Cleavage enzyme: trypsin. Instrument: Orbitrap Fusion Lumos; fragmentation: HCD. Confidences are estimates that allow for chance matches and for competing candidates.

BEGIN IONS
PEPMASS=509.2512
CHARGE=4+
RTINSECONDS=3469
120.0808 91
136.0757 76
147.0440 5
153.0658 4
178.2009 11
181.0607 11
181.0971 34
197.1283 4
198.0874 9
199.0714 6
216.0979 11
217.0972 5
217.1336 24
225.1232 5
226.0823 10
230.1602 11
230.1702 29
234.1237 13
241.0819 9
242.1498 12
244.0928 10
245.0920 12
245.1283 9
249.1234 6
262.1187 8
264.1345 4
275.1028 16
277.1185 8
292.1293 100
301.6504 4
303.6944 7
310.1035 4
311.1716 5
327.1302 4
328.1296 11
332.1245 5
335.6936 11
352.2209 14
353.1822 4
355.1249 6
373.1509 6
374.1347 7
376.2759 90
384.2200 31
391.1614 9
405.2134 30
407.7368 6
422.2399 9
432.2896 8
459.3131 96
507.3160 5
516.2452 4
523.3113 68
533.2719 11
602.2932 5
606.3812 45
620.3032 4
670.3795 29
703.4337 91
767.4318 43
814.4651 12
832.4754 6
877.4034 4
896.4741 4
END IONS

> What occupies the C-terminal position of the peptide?
The residue is lysine (K).

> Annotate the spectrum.
y1 376.2759
y2 523.3113
y3 670.3795
y3++ 335.6936
y4 767.4318
y4++ 384.2200
y5 896.4741
b2 292.1293
b3 405.2134
b4 533.2719
b5 620.3032
b7 877.4034
y2-CH4SO 459.3131
y3-CH4SO 606.3812
y3-CH4SO++ 303.6944
y4-CH4SO 703.4337
y4-CH4SO++ 352.2209
y5-CH4SO 832.4754
b2-NH3 275.1028
b4-NH3 516.2452
b5-H2O 602.2932
a2 264.1345
QS-H2O internal 198.0874
QS internal 216.0979
PF-CO internal 217.1336
EN-H2O internal 226.0823
NF-CO internal 234.1237
QL internal 242.1498
EN internal 244.0928
PF internal 245.1283
FE-CO internal 249.1234
NF internal 262.1187
FE internal 277.1185
ENF-H2O internal 373.1509
ENF internal 391.1614
imm. F 120.0808
imm. Y 136.0757
tag ion 230.1702

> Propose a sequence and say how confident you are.
- YQLQSQENFEPFM(+15.99)K(+229.16) (confidence 99%)

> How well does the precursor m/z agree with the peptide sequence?
The deviation from the calculated m/z of 509.2515 is -0.5 ppm.

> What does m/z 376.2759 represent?
The ion at m/z 376.2759 is y1, corresponding to the last residue (K), charge 1+.